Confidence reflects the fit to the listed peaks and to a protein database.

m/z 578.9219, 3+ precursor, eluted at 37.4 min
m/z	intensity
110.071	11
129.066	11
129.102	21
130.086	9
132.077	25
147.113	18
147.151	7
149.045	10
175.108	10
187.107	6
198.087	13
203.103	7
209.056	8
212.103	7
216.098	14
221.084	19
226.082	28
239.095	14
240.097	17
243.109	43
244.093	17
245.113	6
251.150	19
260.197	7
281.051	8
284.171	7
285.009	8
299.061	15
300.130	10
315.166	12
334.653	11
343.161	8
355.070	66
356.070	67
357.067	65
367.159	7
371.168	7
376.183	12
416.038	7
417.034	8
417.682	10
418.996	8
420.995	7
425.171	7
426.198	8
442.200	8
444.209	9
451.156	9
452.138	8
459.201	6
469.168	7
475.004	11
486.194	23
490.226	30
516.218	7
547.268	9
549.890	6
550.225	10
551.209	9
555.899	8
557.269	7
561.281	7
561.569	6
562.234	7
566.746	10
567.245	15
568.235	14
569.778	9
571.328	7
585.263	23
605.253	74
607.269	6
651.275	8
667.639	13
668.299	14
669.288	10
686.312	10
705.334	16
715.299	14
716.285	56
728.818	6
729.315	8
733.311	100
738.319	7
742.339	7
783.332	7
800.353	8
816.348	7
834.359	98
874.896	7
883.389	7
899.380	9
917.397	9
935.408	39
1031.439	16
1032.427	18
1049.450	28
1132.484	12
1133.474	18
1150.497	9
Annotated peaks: 147.113 [y1 +K] | 376.183 [y4 +GGD] | 490.226 [y5 +N] | 605.253 [y6 +D] | 733.311 [y7 +Q] | 367.159 [y7++] | 834.359 [y8 +T] | 417.682 [y8++] | 935.408 [y9 +T] | 1049.450 [y10 +N] | 1150.497 [y11 +T] | 243.109 [b2 +NQ] | 300.130 [b3 +G] | 371.168 [b4 +A] | 486.194 [b5 +D] | 585.263 [b6 +V] | 686.312 [b7 +T] | 800.353 [b8 +N] | 129.102 [y1-H2O] | 130.086 [y1-NH3] | 245.113 [y2-NH3] | 715.299 [y7-H2O] | 716.285 [y7-NH3] | 816.348 [y8-H2O] | 917.397 [y9-H2O] | 459.201 [y9-H2O++] | 1031.439 [y10-H2O] | 1032.427 [y10-NH3] | 516.218 [y10-H2O++] | 1132.484 [y11-H2O] | 1133.474 [y11-NH3] | 566.746 [y11-H2O++] | 738.319 [y15-NH3++] | 226.082 [b2-NH3] | 469.168 [b5-NH3] | 568.235 [b6-NH3] | 668.299 [b7-H2O] | 669.288 [b7-NH3] | 783.332 [b8-NH3] | 883.389 [b9-H2O] | 557.269 [a6] | 129.066 [internal GA] | 175.108 [internal TT-CO] | 198.087 [internal TN-H2O] | 203.103 [internal TT] | 216.098 [internal TN] | 244.093 [internal QD] | 315.166 [internal VTN] | 343.161 [internal GADV]
Likeliest peptide: NQGADVTNTTQDNGGDK (almost certain)
PTMs: none; Elemental formula: C66H107N23O32; Theoretical neutral mass: 1733.7452 Da; Error: -0.8 ppm; Share of listed intensity explained: 59%; Bond coverage: 13 of 16; Neutral mass: 1733.744 Da; Order taken from the database: N1-Q2, G14-D16

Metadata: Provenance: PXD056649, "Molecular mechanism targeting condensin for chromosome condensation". The sample derives from Saccharomyces cerevisiae. Sample conditions: material: recombinant full-length Sgo1 with condensin holo-complex; treatment: BS3 crosslinking; extract: gel band, GluC then trypsin digest. Digestion was done with trypsin. The mass spectrometer was Orbitrap Fusion Lumos.